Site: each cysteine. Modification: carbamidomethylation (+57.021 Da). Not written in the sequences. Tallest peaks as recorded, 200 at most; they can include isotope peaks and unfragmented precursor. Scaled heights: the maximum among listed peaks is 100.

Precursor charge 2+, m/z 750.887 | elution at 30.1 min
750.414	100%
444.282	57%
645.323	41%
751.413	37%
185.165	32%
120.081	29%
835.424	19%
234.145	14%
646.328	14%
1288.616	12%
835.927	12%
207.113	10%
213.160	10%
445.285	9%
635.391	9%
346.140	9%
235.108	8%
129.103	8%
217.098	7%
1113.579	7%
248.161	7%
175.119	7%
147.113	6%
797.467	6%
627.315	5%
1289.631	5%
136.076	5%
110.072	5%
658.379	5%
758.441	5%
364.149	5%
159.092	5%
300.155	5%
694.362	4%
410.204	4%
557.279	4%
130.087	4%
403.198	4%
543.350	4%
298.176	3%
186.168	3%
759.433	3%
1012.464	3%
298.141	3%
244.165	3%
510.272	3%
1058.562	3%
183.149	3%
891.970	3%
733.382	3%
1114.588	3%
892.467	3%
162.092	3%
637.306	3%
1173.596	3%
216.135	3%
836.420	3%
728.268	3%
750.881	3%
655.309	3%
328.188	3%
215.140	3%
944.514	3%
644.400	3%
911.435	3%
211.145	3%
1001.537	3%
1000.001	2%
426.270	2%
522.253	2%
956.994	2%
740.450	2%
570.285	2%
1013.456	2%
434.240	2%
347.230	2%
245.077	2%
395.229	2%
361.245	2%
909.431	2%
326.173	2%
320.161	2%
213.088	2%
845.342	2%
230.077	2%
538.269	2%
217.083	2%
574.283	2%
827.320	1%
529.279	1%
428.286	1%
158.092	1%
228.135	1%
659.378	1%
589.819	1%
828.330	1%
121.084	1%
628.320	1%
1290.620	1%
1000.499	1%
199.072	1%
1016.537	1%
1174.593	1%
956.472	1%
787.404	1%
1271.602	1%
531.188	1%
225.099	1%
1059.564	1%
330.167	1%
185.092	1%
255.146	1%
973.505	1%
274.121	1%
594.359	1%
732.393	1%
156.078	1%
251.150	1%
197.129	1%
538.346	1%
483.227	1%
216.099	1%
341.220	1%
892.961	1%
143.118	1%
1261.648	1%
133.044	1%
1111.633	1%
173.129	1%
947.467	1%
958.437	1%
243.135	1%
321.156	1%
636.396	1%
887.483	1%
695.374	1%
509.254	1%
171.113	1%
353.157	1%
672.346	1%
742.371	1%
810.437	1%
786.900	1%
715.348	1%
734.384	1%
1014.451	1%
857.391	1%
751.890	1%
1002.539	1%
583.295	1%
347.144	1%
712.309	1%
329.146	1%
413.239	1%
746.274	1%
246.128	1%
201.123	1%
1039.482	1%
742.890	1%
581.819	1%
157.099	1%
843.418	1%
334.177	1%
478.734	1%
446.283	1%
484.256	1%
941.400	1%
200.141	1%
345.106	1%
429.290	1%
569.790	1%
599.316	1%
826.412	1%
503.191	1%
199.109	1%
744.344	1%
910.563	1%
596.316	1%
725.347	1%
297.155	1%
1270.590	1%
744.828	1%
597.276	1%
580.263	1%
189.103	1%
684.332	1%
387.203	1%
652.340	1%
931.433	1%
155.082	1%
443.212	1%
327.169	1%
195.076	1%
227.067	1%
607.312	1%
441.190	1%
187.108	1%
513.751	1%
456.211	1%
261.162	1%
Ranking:
1) LVDDGGWNTVPISK	confident
Calculated monoisotopic mass: 1499.7620 Da
Bonds covered: 12 of 13
From protein: Eukaryotic translation initiation factor 4 gamma 1 (EIF4G1, Q04637)
Location: 1046-1059
Neutral mass: 1499.759 Da
Residues the ladder does not order: L1-V2
Fragment ions: 147.113 = y1+, 234.145 = y2+, 347.230 = y3+, 444.282 = y4+, 543.350 = y5+, 644.400 = y6+, 758.441 = y7+, 944.514 = y8+, 1001.537 = y9+, 1058.562 = y10+, 1173.596 = y11+, 1288.616 = y12+, 213.160 = b2+, 328.188 = b3+, 443.212 = b4+, 129.103 = y1-H2O+, 130.087 = y1-NH3+, 216.135 = y2-H2O+, 426.270 = y4-H2O+, 1271.602 = y12-NH3+, 941.400 = b9-NH3+, 1039.482 = b10-H2O+, 185.165 = a2+, 742.371 = p-NH3++, 230.077 = int. DGG, 298.176 = int. TVP, 345.106 = int. DDGG, 159.092 = immonium W, 186.168 = a2+ iso1, 445.285 = y4+ iso1, 1002.539 = y9+ iso1, 1059.564 = y10+ iso1, 1174.593 = y11+ iso1, 1289.631 = y12+ iso1

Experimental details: Material from Homo sapiens was analysed. The sample: run type: fraction series; strain: Hep3B; material: cells; health: hepatocellular carcinoma; method: Q Exactive, data-dependent LC-MS/MS; fraction: fraction 6. Frag. method: HCD.